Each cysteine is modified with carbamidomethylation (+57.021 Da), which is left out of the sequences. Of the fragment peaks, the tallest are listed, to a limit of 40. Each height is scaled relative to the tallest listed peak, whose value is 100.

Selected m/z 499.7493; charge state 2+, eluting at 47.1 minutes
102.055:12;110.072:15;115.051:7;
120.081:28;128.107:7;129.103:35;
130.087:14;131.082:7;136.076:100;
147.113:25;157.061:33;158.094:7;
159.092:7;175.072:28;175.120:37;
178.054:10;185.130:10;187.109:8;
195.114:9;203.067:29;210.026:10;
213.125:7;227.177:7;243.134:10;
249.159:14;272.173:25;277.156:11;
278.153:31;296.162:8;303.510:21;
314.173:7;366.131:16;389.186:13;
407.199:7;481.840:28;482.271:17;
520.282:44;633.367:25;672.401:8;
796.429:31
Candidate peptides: {"SDYILEMK": "near certain, 99%"}
Modified residues: none
Chemical formula: C44H71N9O15S
Error: +5.0 ppm
Intensity explained: 59%
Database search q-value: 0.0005
Residues the ladder does not order: S1-D2
Assignments:
y1+	147.113
y2+	278.153
y3+	407.199
y4+	520.282
y5+	633.367
y6+	796.429
b2+	203.067
b3+	366.131
y1-H2O+	129.103
y1-NH3+	130.087
y3-H2O+	389.186
a2+	175.072
internal IL	227.177
internal LE	243.134
internal YI-CO	249.159
internal YI	277.156
imm(E)	102.055
imm(Y)	136.076

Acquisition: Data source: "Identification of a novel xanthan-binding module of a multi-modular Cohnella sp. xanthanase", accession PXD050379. Sample organism: Cohnella sp. Recorded for this sample: strain: 56 VKM B-36720; genome: JAZDQE000000000; material: culture supernatant (secretome); extract: in-gel tryptic digest. Digestion enzyme: trypsin. Acquisition details: instrument Q Exactive HF, fragmentation HCD.